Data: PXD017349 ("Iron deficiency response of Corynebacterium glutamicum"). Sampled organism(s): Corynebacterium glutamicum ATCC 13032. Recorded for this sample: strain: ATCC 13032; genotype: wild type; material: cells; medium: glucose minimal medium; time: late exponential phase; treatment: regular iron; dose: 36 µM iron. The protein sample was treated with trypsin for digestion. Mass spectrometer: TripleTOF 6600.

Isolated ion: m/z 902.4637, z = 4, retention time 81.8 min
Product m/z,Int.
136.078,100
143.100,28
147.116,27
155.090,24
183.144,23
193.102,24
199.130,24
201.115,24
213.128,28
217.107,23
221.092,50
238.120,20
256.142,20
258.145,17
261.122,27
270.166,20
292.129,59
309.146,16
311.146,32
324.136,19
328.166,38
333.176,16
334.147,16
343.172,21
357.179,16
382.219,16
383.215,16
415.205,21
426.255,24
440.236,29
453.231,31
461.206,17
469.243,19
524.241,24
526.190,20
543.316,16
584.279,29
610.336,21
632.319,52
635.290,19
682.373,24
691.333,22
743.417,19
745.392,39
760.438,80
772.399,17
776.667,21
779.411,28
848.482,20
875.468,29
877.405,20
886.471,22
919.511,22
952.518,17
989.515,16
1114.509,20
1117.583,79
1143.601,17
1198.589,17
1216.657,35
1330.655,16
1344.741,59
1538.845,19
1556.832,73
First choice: GYAAYLSGAGPTAMVLSTEPIPDKVLEDARESGIK [about even, 60%]
Peak identities: y7 at 760.438 | y8 +D at 875.468 | y10 +LE at 1117.583 | y11 +V at 1216.657 | y12 +K at 1344.741 | y14 +PD at 1556.832 | b2 +GY at 221.092 | b3 +A at 292.129 | y5-H2O++ at 258.145 | y7-NH3 at 743.417 | y14-H2O at 1538.845 | internal-DAR at 343.172 | internal-PDKVLE at 682.373 | imm. Y at 136.078